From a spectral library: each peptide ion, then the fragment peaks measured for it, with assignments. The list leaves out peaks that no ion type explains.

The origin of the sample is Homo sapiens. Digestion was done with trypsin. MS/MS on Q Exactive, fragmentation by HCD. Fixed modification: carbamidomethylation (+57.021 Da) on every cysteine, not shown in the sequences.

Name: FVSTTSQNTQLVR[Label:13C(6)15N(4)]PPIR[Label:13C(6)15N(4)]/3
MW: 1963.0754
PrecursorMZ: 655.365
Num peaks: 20
101.071 55 imm Q
120.081 999 imm F
161.091 38 internal ST-CO
171.076 47 internal ST-H2O
183.149 70 internal PI-CO
185.127 169 y1
189.087 40 internal ST
211.144 71 internal PI
219.149 616 a2
247.143 140 b2
316.164 31 b3-H2O
334.175 46 b3
492.316 157 y4
607.365 55 y10++
671.394 48 y11++
714.910 155 y12++
765.434 155 y13++
815.958 104 y14++
850.471 44 y15-H2O++
859.475 496 y15++
Conf.: confident

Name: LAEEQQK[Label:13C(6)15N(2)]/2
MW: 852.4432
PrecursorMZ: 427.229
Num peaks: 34
101.071 176 imm Q
102.055 90 imm E
137.116 265 y1-H2O
155.127 156 y1
157.133 999 a2
173.092 80 internal AE-CO
185.128 416 b2
201.087 160 internal AE
240.097 194 internal EQ-H2O
241.081 169 internal EE-H2O
257.124 136 internal QQ
258.107 147 internal EQ
259.092 46 internal EE
265.176 169 y2-H2O
266.158 344 y2-NH3
283.185 253 y2
330.129 72 internal AEE
368.156 58 internal EQQ-H2O
369.140 210 internal EEQ-H2O
386.166 73 internal EQQ
387.152 71 internal EEQ
393.233 187 y3-H2O
394.217 271 y3-NH3
411.242 116 y3
458.186 78 internal AEEQ
515.208 18 internal EEQQ
522.275 140 y4-H2O
540.286 247 y4
651.317 165 y5-H2O
652.307 47 y5-NH3
669.328 437 y5
722.349 16 y6-H2O
723.337 64 y6-NH3
740.364 658 y6
Conf.: confident

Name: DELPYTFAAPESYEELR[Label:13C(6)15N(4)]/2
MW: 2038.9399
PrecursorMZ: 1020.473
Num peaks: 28
102.055 45 imm E
120.081 112 imm F
136.075 329 imm Y
183.149 49 internal LP-CO
185.127 168 y1
211.144 69 internal LP
217.081 155 a2
233.128 431 internal PY-CO
245.076 472 b2
249.123 52 internal TF
261.123 347 internal PY
298.210 137 y2
320.160 58 internal TFA
344.159 393 internal PYT-H2O
358.160 99 b3
362.170 332 internal PYT
455.213 46 b4
509.239 70 internal PYTF
580.272 79 internal PYTFA
651.310 64 internal PYTFAA
806.396 109 y6
832.891 48 y14-H2O++
1032.483 999 y8
1103.522 475 y9
1174.557 430 y10
1321.625 299 y11
1422.675 230 y12
1682.777 106 y14
Conf.: confident

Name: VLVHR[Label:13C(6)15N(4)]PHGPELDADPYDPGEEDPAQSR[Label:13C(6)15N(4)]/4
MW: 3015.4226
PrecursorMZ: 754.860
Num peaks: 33
102.055 55 imm E
110.071 116 imm H
127.086 59 internal GP-CO
136.075 145 imm Y
155.081 179 internal GP
185.091 164 internal DP-CO
185.127 73 y1
185.164 103 a2
213.086 52 internal DP
213.159 124 b2
272.156 61 y2
284.123 187 internal GPE
284.656 96 y5++
376.148 348 internal DPY
413.165 78 internal PGEE
528.190 191 internal PGEED
548.248 340 y10++
558.299 47 b10-NH3++
566.811 82 b10++
568.305 999 y5
615.392 145 b5
680.868 115 b12++
683.332 148 y6
716.388 77 b13++
764.896 57 b14-H2O++
773.899 559 b14++
812.373 123 y7
849.503 87 b7
941.416 60 y8
961.470 139 b17++
998.438 167 y9
1095.489 181 y10
1546.792 56 b14
Conf.: confident